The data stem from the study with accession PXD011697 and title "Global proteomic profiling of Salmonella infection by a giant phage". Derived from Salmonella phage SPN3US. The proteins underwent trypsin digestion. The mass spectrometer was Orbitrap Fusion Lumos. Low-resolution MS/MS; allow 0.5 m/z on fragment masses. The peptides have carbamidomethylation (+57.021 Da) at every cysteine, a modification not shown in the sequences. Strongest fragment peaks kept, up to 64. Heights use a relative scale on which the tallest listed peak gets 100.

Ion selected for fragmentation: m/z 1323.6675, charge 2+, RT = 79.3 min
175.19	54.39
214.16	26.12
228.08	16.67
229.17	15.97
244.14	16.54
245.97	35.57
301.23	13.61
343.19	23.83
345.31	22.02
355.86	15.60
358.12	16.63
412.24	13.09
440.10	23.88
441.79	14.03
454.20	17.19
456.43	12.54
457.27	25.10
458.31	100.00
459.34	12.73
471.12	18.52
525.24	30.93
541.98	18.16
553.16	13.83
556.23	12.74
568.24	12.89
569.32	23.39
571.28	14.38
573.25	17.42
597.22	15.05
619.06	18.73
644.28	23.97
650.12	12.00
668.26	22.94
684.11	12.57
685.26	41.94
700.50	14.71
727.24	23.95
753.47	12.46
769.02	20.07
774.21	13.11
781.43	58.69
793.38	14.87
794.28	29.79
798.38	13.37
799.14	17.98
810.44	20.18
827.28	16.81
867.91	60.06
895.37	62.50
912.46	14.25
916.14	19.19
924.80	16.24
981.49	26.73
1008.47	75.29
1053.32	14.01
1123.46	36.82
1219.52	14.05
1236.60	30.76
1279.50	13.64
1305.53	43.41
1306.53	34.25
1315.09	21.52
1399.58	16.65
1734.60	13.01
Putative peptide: VNENLDINPTHYLDINHADIVAR [0.99]
Mods: none
Formula: C115H180N34O38
Cleavages seen: 19 of 22
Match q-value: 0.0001
Peak identities: 175.19 is y1; 214.16 is b2; 228.08 is y2-H2O; 245.97 is y2; 343.19 is b3; 345.31 is y3; 440.10 is b4-NH3; 457.27 is b4; 458.31 is y4; 459.34 is y4 13C; 553.16 is b5-NH3; 556.23 is y5-NH3; 573.25 is y5; 619.06 is y11(2+); 644.28 is y6; 668.26 is b6-NH3; 685.26 is b6; 700.50 is y12(2+); 769.02 is y13(2+); 781.43 is y7; 798.38 is b7; 867.91 is y15(2+); 895.37 is y8; 912.46 is b8; 916.14 is y16-H2O(2+); 981.49 is a9 or y17(2+); 1008.47 is y9; 1123.46 is y10; 1219.52 is y11-NH3 or a11; 1236.60 is y11; 1399.58 is y12